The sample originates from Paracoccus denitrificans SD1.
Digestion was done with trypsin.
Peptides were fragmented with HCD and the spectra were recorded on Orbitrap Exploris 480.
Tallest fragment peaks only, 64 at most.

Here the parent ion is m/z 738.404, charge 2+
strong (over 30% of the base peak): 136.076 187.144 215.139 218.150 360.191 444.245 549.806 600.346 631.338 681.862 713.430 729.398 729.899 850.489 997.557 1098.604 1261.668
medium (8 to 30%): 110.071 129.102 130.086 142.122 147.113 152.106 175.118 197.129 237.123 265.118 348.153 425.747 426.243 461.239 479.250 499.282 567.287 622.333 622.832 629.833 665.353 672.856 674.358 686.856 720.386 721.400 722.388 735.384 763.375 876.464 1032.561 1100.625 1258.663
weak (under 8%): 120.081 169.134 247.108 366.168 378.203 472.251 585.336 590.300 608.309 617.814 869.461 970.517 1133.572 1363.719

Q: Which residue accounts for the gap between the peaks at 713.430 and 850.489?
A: The separation is 137.059, consistent with histidine (H) at residue mass 137.059.

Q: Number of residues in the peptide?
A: 12 residues.

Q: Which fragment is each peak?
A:
y1 +K	147.113
y2 +A	218.150
y4 +PE	444.245
y5 +R	600.346
y6 +L	713.430
y7 +H	850.489
y7++	425.747
y8 +F	997.557
y8++	499.282
y9 +T	1098.604
y9++	549.806
y10 +Y	1261.668
y10++	631.338
y11++ +T	681.862
b2 +LT	215.139
b3 +Y	378.203
b4 +T	479.250
b6 +FH	763.375
b7 +L	876.464
b8 +R	1032.561
b10 +PE	1258.663
b10++	629.833
b11++ +A	665.353
y1-H2O	129.102
y1-NH3	130.086
y10-H2O++	622.333
y11-H2O++	672.856
b2-H2O	197.129
b3-H2O	360.191
b4-H2O	461.239
b5-H2O	608.309
a2	187.144
a6	735.384
p-H2O++	729.398
internal-TY-CO	237.123
internal-TY-H2O	247.108
internal-TY	265.118
internal-TYT-H2O	348.153
internal-TYT	366.168
imm. H	110.071
imm. F	120.081
imm. Y	136.076
y10-H2O++ isotope	622.832
p-H2O++ isotope	729.899

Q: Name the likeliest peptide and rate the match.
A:
1) LTYTFHLRPEAK (99%)

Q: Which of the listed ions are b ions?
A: b2, b3, b4, b6, b7, b8, b10 and b11.

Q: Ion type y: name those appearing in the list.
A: y1, y2, y4, y5, y6, y7, y8, y9, y10 and y11.